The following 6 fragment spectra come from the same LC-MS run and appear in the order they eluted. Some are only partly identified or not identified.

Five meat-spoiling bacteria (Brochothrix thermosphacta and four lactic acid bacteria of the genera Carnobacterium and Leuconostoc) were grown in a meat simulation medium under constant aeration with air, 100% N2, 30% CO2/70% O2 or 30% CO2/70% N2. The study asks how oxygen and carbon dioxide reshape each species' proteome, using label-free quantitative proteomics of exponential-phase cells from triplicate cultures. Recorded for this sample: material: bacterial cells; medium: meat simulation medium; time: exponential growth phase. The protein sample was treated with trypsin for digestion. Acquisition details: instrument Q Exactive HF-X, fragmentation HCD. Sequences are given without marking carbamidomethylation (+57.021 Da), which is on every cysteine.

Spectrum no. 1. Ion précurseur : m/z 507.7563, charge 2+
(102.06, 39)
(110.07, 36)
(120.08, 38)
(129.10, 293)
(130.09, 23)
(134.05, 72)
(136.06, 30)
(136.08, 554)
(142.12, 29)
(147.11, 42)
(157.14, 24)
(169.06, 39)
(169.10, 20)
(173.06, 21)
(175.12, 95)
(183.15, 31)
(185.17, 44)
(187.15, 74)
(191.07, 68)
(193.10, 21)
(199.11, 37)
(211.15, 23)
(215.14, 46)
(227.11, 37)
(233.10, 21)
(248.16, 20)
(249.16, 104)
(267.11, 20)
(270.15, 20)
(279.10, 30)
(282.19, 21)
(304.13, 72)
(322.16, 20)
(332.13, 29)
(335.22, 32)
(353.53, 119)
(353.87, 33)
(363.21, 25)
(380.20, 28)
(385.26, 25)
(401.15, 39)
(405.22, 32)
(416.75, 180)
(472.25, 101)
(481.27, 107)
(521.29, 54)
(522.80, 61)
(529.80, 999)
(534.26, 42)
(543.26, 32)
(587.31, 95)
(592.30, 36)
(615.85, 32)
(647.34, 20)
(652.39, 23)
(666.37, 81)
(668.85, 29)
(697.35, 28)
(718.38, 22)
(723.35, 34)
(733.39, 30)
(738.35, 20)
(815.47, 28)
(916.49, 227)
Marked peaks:
| m/z | ion |
|---|---|
| 110.07 | immonium H |
| 134.05 | y1 |
| 136.08 | immonium Y |
| 173.06 | y2-H2O |
| 191.07 | y2 |
| 249.16 | a2 |
| 543.26 | b4 |
| 738.35 | y7 |
Putative peptide: YIEHPLAGD (0.35)

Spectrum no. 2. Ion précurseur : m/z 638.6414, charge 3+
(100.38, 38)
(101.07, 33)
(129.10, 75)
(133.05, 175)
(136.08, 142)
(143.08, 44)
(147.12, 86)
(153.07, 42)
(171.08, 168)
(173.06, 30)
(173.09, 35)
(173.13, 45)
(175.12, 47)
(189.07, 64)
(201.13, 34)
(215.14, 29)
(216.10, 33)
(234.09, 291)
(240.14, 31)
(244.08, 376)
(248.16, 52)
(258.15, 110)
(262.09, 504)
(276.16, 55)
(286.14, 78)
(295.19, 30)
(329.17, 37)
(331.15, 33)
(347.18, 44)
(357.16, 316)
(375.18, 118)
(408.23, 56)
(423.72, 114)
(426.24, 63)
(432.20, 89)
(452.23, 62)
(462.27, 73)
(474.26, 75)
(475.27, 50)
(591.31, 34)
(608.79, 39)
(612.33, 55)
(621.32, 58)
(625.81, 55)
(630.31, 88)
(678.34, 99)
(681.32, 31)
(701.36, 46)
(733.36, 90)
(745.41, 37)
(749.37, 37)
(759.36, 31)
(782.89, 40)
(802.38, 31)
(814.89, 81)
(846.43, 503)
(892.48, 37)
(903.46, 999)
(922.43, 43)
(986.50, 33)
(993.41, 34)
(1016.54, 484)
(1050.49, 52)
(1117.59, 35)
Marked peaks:
| m/z | ion |
|---|---|
| 101.07 | immonium Q |
| 136.08 | immonium Y |
| 173.06 | b2 |
| 175.12 | y1 |
| 258.15 | a3 |
| 286.14 | b3 |
| 475.27 | y4 |
| 612.33 | y5 |
| 625.81 | y10 2+ |
| 701.36 | y12-CH4SO 2+ |
| 733.36 | y12 2+ |
| 759.36 | y6 |
| 782.89 | y13-CH4SO 2+ |
| 814.89 | y13 2+ |
| 922.43 | y7 |
| 986.50 | y8-CH4SO |
| 1050.49 | y8 |
Putative peptide: N[+0.9840]GIYSQTVQYM[+15.9949]HSNVR (0.85)
Precursor mass error: +14.9 ppm | Organism: Brochothrix thermosphacta

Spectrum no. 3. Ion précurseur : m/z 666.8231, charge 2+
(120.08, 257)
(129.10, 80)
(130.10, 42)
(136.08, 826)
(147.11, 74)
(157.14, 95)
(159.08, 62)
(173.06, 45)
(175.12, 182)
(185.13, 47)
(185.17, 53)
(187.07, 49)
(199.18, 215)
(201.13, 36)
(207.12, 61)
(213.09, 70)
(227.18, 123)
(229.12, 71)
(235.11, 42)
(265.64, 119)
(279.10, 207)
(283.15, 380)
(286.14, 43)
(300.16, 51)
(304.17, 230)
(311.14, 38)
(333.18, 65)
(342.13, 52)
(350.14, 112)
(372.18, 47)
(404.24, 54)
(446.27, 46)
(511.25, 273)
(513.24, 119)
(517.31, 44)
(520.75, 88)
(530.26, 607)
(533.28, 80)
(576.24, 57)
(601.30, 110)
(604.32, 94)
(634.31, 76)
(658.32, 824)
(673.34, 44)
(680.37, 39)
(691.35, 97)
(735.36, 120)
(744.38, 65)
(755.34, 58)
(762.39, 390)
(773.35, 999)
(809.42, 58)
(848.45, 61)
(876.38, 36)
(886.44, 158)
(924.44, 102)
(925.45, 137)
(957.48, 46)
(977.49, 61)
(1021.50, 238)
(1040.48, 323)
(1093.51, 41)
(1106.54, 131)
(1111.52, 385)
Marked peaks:
| m/z | ion |
|---|---|
| 120.08 | immonium F |
| 129.10 | y1-H2O |
| 136.08 | immonium Y |
| 147.11 | y1 |
| 283.15 | a2 |
| 300.16 | internal-IGE |
| 311.14 | b2 |
| 333.18 | y3 |
| 342.13 | internal-PDE |
| 446.27 | y4 |
| 511.25 | y9 2+ |
| 517.31 | y5 |
| 576.24 | internal-PDEYA |
| 680.37 | y6 |
| 809.42 | y7 |
| 924.44 | y8 |
| 925.45 | y8 isotope |
| 1021.50 | y9 |
Putative peptide: FYPDEYAIGEK isolated at M+1 (0.95)
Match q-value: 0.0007 | Organism: Brochothrix thermosphacta

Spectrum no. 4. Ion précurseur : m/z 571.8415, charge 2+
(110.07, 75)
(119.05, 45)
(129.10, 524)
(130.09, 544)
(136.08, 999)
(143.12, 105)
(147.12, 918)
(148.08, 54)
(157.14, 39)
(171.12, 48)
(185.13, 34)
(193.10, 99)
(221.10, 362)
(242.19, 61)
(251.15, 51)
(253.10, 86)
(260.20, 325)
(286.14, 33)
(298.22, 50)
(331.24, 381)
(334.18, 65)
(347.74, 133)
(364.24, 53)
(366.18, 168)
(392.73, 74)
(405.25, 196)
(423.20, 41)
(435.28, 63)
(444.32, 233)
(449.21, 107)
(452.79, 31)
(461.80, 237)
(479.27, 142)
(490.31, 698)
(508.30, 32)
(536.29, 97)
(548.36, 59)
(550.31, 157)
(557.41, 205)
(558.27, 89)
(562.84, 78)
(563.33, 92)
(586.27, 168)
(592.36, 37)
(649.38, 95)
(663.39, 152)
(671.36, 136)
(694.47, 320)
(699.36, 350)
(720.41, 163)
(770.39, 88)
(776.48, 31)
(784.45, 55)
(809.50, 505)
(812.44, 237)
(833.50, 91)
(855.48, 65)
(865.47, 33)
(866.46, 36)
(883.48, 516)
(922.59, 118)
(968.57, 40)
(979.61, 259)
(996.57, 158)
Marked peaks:
| m/z | ion |
|---|---|
| 110.07 | immonium H |
| 129.10 | y1-H2O |
| 130.09 | y1-NH3 |
| 136.08 | immonium Y |
| 143.12 | internal-GI-CO |
| 147.12 | y1 |
| 157.14 | internal-IA-CO |
| 171.12 | internal-GI |
| 185.13 | internal-IA |
| 193.10 | a2 |
| 221.10 | b2 |
| 242.19 | y2-H2O |
| 251.15 | internal-HL |
| 253.10 | internal-DH |
| 260.20 | y2 |
| 286.14 | internal-GID |
| 298.22 | internal-LIA |
| 331.24 | y3 |
| 334.18 | b3 |
| 347.74 | y6 2+ |
| 364.24 | internal-HLI |
| 366.18 | internal-IDH |
| 405.25 | y7 2+ |
| 423.20 | internal-GIDH |
| 435.28 | internal-HLIA |
| 444.32 | y4 |
| 449.21 | b4 |
| 452.79 | y8-H2O 2+ |
| 461.80 | y8 2+ |
| 479.27 | internal-IDHL |
| 490.31 | y9 2+ |
| 557.41 | y5 |
| 558.27 | a5 |
| 562.84 | p-H2O 2+ |
| 563.33 | p-NH3 2+ |
| 586.27 | b5 |
| 671.36 | a6 |
| 694.47 | y6 |
| 699.36 | b6 |
| 784.45 | a7 |
| 809.50 | y7 |
| 812.44 | b7 |
| 855.48 | a8 |
| 865.47 | b8-H2O |
| 883.48 | b8 |
| 922.59 | y8 |
| 968.57 | a9 |
| 979.61 | y9 |
| 996.57 | b9 |
Putative peptide: YGIDHLIALK (0.99)
Precursor mass error: +16.5 ppm | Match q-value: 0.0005 | Specificity: one end was not made by the enzyme

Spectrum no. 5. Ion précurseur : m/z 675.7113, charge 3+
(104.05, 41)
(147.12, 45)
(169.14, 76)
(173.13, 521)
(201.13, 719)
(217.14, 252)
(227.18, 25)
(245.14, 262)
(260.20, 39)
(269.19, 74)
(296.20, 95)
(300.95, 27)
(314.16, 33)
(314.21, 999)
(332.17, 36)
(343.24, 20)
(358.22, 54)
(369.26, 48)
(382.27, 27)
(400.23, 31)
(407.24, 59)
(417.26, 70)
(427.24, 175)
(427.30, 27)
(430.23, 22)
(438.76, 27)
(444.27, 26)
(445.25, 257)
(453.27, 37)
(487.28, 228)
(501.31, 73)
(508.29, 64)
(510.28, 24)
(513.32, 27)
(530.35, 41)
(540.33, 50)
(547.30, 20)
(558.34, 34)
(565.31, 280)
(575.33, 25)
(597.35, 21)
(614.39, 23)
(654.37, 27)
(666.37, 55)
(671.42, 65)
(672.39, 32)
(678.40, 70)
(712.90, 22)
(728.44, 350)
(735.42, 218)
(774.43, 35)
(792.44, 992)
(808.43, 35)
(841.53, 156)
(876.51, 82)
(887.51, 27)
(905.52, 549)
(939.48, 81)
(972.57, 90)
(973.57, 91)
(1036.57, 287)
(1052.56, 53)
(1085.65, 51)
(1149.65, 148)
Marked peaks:
| m/z | ion |
|---|---|
| 104.05 | immonium M |
| 227.18 | b2 |
| 438.76 | y8 2+ |
| 487.28 | y9 2+ |
| 510.28 | y4 |
| 666.37 | y6 |
| 808.43 | b7 |
| 876.51 | y8 |
| 939.48 | b8 |
| 973.57 | y9 |
| 1052.56 | b9 |
Putative peptide: ILTDHDLMLPPIGVYATR (0.80)

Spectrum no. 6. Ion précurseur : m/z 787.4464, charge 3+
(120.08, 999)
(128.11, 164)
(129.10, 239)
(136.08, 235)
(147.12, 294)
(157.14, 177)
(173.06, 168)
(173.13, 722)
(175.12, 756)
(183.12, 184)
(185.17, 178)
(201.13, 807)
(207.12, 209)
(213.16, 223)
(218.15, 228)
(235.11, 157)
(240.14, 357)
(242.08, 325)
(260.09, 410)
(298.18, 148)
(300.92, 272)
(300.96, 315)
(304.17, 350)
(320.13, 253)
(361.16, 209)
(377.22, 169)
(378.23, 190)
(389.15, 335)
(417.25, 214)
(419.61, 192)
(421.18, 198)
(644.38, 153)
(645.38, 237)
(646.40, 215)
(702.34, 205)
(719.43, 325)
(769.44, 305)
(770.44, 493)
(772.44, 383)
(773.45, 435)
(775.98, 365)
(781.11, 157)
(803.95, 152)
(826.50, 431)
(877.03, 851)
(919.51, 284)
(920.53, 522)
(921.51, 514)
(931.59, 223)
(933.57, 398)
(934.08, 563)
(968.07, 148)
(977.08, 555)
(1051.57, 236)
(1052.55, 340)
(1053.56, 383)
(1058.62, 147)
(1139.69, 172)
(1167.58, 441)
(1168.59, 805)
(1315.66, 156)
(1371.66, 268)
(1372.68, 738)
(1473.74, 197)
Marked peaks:
| m/z | ion |
|---|---|
| 120.08 | immonium F |
| 129.10 | y1-H2O |
| 147.12 | y1 |
| 173.06 | b2 |
| 201.13 | y2-NH3 |
| 218.15 | y2 |
| 242.08 | b3-H2O |
| 260.09 | b3 |
| 389.15 | b4-H2O |
| 719.43 | y14 2+ |
| 775.98 | y15 2+ |
| 781.11 | p-H2O 3+ |
| 826.50 | y16 2+ |
| 877.03 | y17 2+ |
| 931.59 | y9 |
| 933.57 | y18 2+ |
| 934.08 | y18 2+ isotope |
| 968.07 | y19-H2O 2+ |
| 977.08 | y19 2+ |
| 1139.69 | y11 |
Putative peptide: N[+0.9840]GSFSLTTIGLQHATALTLTIAK isolated at M+1 (0.90)
Organism: Brochothrix thermosphacta